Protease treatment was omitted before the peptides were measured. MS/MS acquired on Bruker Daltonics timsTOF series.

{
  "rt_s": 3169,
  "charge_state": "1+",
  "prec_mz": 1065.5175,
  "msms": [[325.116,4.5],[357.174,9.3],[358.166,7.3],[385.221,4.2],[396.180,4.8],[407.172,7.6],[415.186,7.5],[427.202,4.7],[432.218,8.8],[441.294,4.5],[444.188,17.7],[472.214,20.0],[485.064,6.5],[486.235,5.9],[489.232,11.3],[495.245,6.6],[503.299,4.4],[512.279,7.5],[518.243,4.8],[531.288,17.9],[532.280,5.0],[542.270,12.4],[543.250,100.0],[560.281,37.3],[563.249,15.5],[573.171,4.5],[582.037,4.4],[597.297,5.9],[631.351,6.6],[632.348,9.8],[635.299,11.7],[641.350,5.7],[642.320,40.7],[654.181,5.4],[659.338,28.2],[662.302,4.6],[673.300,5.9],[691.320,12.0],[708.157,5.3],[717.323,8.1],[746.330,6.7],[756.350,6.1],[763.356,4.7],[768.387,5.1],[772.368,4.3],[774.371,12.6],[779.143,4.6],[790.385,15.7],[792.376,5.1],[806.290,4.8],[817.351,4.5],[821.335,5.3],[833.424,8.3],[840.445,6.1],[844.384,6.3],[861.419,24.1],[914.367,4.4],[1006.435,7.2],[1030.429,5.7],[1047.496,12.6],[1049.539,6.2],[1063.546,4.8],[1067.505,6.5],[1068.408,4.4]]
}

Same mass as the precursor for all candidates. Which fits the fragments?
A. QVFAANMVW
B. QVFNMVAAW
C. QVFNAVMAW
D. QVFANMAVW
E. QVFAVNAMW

C, QVFNAVMAW.

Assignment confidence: 99%
Peak labels: 407.172: y(3) +MAW, 691.320: y(6) +NAV, 489.232: b(4), 560.281: b(5) +A, 659.338: b(6) +V, 790.385: b(7) +M, 861.419: b(8) +A, 472.214: b(4)-NH3, 542.270: b(5)-H2O, 543.250: b(5)-NH3, 641.350: b(6)-H2O, 642.320: b(6)-NH3, 772.368: b(7)-H2O, 844.384: b(8)-NH3, 532.280: a(5), 631.351: a(6), 833.424: a(8), 1047.496: precursor-H2O, 432.218: int(VFNA)